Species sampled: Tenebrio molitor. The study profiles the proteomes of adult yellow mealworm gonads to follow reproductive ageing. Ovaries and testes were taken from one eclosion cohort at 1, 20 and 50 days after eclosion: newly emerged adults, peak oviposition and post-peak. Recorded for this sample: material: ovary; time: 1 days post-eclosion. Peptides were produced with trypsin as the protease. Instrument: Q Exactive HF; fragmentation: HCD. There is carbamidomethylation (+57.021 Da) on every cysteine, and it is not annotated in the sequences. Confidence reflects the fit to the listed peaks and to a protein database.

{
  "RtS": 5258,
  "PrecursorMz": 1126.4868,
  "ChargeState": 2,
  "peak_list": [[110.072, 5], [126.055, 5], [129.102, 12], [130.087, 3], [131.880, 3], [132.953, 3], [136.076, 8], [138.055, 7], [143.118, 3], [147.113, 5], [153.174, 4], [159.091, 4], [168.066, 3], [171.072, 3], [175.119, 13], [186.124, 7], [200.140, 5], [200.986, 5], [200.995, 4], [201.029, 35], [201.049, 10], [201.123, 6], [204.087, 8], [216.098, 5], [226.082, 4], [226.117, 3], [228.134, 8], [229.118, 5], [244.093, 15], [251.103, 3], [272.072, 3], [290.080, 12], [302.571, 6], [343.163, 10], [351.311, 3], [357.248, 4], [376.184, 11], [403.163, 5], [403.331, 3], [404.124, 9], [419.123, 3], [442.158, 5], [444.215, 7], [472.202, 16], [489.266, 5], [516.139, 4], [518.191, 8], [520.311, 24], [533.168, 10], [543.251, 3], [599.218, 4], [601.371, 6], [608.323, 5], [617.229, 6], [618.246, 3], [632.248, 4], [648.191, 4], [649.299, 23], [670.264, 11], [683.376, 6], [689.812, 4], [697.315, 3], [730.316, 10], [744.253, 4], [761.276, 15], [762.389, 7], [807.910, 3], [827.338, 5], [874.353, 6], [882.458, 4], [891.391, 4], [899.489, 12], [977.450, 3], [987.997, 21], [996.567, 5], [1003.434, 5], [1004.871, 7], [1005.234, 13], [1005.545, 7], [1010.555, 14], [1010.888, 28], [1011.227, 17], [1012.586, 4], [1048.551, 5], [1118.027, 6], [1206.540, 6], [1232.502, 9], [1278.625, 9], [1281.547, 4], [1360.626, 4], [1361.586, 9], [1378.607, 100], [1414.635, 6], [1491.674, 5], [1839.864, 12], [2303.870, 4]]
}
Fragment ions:
129.102  y1-H2O
130.087  y1-NH3
147.113  y1
201.123  a2
229.118  b2
343.163  b3
376.184  y3
403.163  int CEI
404.124  int NEC
419.123  int ECE
472.202  b4
489.266  y4
533.168  int NECE
649.299  y5
689.812  y12²⁺
744.253  b6-NH3
761.276  b6
762.389  y6
874.353  b7
1003.434  y17-H2O²⁺
1206.540  y10-H2O
1281.547  y11
1361.586  y12-NH3
1378.607  y12
1491.674  y13
Possible peptides: {"DINECEIPGSCSQICINDK": "confident"}
PTMs: only the fixed ones; Chemical formula: C89H146N26O36S3; Precursor mass error: +1.6 ppm; Share of listed intensity explained: 36%; Source protein: PH domain-containing protein (GEV33_004640, A0A8J6HR49)